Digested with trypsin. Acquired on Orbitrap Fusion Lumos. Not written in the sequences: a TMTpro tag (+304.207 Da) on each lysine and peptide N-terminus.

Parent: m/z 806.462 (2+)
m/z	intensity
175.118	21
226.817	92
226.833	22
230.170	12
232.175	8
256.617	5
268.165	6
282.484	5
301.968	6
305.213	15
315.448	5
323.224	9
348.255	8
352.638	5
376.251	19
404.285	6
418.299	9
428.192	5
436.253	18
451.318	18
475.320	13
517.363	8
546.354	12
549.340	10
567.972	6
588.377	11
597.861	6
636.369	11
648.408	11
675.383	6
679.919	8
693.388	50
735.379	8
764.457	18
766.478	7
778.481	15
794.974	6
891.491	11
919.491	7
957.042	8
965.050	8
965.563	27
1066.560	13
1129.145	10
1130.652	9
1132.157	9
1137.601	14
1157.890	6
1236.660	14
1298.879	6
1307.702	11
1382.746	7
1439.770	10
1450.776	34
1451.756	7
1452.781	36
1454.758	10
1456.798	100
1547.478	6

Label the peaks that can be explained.
| m/z | ion |
|---|---|
| 175.118 | y1 |
| 376.251 | b1 |
| 764.457 | b5 |
| 305.213 | tag ion |
| 1137.601 | y10 |
| 1236.660 | y11 |
| 475.320 | b2 |
| 1066.560 | y9 |
| 546.354 | b3 |
| 348.255 | a1 |
| 735.379 | y6 |
| 919.491 | y8 |

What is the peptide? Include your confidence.
AVAFALFGLQDR
How sure: 99%

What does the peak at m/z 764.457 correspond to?
You are looking at b5 at m/z 764.457, which corresponds to the first 5 residues (AVAFA), charge 1+.

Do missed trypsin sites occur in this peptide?
Count: 0.